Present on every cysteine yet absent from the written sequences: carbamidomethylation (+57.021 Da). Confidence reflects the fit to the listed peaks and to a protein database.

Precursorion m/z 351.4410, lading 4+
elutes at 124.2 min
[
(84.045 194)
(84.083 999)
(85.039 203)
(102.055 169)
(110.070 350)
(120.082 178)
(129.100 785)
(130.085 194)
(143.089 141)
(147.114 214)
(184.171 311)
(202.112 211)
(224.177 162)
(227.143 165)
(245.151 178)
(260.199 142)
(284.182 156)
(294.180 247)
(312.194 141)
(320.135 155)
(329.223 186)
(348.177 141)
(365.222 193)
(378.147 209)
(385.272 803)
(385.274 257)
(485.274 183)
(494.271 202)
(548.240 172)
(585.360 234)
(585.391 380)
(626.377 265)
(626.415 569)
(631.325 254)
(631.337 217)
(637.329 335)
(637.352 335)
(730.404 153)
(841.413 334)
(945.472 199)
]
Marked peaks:
imm(K-NH3)	84.083
y1-H2O	129.100
imm(H)	110.070
y7-NH3	841.413
y5	631.325
y2	294.180
y1	147.114
y4	494.271
y8	945.472
imm(E-H2O)	84.045
y1-NH3	130.085
y3	365.222
b3	329.223
imm(F)	120.082
imm(E)	102.055
b2-H2O	224.177
y6	730.404
b3-NH3	312.194
What it could be:
  KLSESQVHEAFK (high)
PTMs: none
Elemental formula: C62H99N17O20
Calculated monoisotopic mass: 1401.7252 Da
Precursor error: +6.9 ppm
From protein: Serine protease inhibitor A6 (serpina6, Q00387)
Position in protein: 131-142
Protein's organism: Xenopus laevis
Residues the ladder does not order: K1-S3, S5-Q6

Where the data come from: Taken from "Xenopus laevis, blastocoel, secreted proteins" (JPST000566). organism=Xenopus laevis. The digest was prepared with trypsin.